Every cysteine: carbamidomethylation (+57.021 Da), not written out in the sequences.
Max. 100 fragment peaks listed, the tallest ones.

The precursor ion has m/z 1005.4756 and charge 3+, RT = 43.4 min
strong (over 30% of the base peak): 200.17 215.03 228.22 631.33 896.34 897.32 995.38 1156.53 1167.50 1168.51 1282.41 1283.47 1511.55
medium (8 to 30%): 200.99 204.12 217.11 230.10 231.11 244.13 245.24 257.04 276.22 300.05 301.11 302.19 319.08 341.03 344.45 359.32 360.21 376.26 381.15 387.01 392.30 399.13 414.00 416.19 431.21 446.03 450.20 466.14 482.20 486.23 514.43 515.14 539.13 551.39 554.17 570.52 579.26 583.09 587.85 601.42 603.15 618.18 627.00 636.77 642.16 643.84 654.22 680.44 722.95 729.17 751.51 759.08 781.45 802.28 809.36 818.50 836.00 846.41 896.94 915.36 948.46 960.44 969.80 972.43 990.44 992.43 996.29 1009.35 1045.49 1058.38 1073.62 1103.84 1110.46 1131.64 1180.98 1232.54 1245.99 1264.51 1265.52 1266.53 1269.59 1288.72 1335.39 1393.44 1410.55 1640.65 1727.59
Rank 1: NLKFQGASNLTLSETQN(deam)GDVSEETMGSR
Probability correct: 0.95
PTMs: deamidation on N17
Formula: C123H200N36O50S
Precursor error: +3.8 ppm
Share of listed intensity explained: 45%
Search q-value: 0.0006
Source protein: ATP-dependent RNA helicase DDX18 (DDX18, Q9NVP1)
Taxon: Homo sapiens
Precursor neutral mass: 3013.405 Da
Residues whose order the peaks leave open: N1-L2, K3-Q5, G6-S8, G26-R28
Marked peaks:
200.17 a2
228.22 b2
244.13 y2-H2O
276.22 y5(2+)
319.08 y3
450.20 y4
486.23 b4-NH3
587.85 b11(2+)
631.33 b5
809.36 y7
846.41 b8
896.34 y8
960.44 b9
995.38 y9
996.29 y9 M+1
1073.62 b10
1103.84 b21(2+)
1110.46 y10
1156.53 b11-H2O
1167.50 y11
1168.51 y11 M+1
1232.54 b23(2+)
1264.51 y12-H2O
1265.52 y12-H2O M+1
1282.41 y12
1283.47 y12 M+1
1410.55 y13
1511.55 y14
1640.65 y15
1727.59 y16

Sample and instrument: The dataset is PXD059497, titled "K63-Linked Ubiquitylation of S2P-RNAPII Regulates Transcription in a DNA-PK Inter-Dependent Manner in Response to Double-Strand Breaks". Material from Homo sapiens was analysed. Conditions of this sample: strain: U2OS; material: cell lysate immunoprecipitate; treatment: untreated control; antibody: control IgG; extract: immunoprecipitation, on-bead digestion. The proteins were cleaved with trypsin. Setup: Orbitrap Fusion Lumos, HCD. Fragment tolerance: 0.5 m/z.